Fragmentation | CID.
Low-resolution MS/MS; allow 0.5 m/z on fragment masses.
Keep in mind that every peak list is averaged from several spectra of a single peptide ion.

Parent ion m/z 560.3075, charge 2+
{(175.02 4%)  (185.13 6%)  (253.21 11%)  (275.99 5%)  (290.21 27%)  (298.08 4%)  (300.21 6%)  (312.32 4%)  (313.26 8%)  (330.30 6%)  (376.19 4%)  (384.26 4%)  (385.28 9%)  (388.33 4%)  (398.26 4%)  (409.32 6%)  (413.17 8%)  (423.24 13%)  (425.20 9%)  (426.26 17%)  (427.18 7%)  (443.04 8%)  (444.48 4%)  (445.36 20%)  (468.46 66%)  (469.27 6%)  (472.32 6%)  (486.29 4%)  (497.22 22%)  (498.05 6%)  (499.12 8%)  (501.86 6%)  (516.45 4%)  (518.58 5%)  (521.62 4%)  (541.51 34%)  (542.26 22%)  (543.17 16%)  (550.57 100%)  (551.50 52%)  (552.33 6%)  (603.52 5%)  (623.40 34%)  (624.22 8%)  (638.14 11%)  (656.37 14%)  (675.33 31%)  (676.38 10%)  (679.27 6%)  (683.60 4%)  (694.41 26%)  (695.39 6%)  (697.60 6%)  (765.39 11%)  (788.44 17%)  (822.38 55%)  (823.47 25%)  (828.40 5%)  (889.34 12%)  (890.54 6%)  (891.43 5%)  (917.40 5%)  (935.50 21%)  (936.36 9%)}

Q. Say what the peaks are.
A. y3+ +M(ox)EK = 423.24, y5+ +SI = 623.40, y5++ = 312.32, y6+ +A = 694.41, y7+ +A = 765.39, y8+ +G = 822.38, y9+ +I = 935.50, y9++ = 468.46, b2+ +IA = 185.13, b3+ +I = 298.08, b5+ +GA = 426.26, b6+ +A = 497.22, y9-H2O+ = 917.40, a5+ = 398.26, b5+ iso1 = 427.18, b6+ iso1 = 498.05, y5+ iso1 = 624.22, y6+ iso1 = 695.39, y8+ iso1 = 823.47, y9+ iso1 = 936.36

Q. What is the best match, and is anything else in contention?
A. IAIGAASIM(ox)EK
Probability correct: 99%

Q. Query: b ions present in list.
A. b2, b3, b5 and b6.

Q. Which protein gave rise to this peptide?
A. Endonuclease ALBA3 (ALBA3, Q8IJX8), residues 58 to 68.

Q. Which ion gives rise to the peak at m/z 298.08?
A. That's b3+ at m/z 298.08, in other words the first 3 residues (IAI), charge 1+.